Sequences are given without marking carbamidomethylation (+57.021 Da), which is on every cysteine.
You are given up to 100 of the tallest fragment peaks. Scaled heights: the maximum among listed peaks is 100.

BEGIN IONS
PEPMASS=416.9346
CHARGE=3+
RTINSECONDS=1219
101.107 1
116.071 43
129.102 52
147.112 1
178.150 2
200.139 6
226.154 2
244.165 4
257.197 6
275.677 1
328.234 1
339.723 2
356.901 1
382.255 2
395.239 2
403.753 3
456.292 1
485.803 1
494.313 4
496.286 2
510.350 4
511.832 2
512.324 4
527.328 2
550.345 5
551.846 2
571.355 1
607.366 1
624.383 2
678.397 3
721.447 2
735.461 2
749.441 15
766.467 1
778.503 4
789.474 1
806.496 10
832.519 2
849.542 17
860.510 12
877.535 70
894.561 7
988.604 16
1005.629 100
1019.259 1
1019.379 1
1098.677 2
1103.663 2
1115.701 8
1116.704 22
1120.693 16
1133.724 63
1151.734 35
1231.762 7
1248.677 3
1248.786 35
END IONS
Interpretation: KPRKPAGAAKKP
Est. probability: 0.99
Mods: none; Precursor mass error: -0.5 ppm; Intensity explained: 75%; Observed mass: 1247.782 Da; Order not fixed by the main ion series: P5-A6
Annotated peaks: 101.107 = a1; 116.071 = y1; 200.139 = internal AK; 226.154 = b2; 244.165 = y2; 257.197 = internal KK; 328.234 = internal AKK; 339.723 = b6(2+); 382.255 = b3; 395.239 = b8-17(2+); 403.753 = b8(2+); 494.313 = b10-18(2+); 496.286 = internal PAGAAK; 510.350 = b4; 512.324 = y10(2+); 550.345 = internal PRKPA; 571.355 = y6; 607.366 = internal PRKPAG; 735.461 = b7; 778.503 = a8; 789.474 = b8-17; 806.496 = b8; 849.542 = a9; 860.510 = b9-17; 877.535 = b9; 988.604 = b10-17; 1005.629 = b10; 1103.663 = y11-17; 1116.704 = b11-17; 1120.693 = y11; 1133.724 = b11; 1248.786 = prec

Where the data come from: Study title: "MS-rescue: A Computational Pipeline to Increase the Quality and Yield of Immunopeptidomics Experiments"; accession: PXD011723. Organism: Homo sapiens. Digestion enzyme: none used. What were the spectra measured on? Orbitrap Fusion Lumos.